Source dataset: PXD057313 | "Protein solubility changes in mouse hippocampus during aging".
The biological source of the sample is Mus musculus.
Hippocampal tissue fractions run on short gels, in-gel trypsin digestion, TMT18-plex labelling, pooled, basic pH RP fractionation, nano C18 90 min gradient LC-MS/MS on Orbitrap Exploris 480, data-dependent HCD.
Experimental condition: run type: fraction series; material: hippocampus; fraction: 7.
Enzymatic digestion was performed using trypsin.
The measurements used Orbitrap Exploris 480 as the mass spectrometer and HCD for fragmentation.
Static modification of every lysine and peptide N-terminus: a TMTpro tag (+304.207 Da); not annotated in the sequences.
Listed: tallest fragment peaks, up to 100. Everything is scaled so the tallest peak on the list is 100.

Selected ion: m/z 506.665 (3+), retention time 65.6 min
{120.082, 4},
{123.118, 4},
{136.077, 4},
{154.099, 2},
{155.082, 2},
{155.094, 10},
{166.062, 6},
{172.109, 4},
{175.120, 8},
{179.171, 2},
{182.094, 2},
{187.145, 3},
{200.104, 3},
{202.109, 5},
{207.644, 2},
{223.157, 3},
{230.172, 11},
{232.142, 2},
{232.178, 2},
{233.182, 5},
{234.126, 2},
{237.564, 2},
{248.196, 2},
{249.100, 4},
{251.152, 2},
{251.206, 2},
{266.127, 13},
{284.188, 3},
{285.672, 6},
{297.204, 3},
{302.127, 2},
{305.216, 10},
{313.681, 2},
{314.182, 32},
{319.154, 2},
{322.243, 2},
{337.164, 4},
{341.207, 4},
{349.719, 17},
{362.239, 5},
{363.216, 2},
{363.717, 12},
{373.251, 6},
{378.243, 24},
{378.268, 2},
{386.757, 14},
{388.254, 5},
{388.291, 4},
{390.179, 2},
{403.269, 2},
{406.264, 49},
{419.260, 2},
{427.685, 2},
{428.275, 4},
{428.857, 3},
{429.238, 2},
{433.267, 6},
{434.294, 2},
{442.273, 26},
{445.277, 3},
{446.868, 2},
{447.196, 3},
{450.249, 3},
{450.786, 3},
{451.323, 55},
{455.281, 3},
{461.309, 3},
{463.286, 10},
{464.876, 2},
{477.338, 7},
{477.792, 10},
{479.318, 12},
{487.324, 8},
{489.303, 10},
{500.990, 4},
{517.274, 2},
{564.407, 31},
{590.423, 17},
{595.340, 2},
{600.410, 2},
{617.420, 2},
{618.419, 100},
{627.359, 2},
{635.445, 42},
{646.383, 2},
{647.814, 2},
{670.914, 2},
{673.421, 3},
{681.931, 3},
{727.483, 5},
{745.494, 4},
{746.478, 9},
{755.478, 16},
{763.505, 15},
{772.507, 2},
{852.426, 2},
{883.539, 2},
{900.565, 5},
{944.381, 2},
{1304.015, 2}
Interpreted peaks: 451.323 y1, 564.407 y2, 635.445 y3, 763.505 y4, 900.565 y5, 450.786 y5++, 406.264 b1, 618.419 b3, 755.478 b4, 378.243 b4++, 883.539 b5, 442.273 b5++, 477.792 b6++, 434.294 y1-NH3, 745.494 y4-H2O, 746.478 y4-NH3, 487.324 b2-H2O, 600.410 b3-H2O, 433.267 b5-H2O++, 378.268 a1, 477.338 a2, 590.423 a3, 727.483 a4, 500.990 prec-NH3+++, 172.109 internal-QA-CO, 200.104 internal-QA, 223.157 internal-IH-CO, 251.152 internal-IH, 266.127 internal-HQ, 337.164 internal-HQA, 450.249 internal-IHQA, 305.216 intact tag
Candidate sequences: {"TVIHQAIK": "99%"}
Modified residues: only the fixed ones; Calculated monoisotopic mass: 1516.9586 Da; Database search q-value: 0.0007; From protein: Pseudouridylate synthase 7 homolog (Pus7, Q91VU7); Organism: Mus musculus; Precursor neutral mass: 1516.973 Da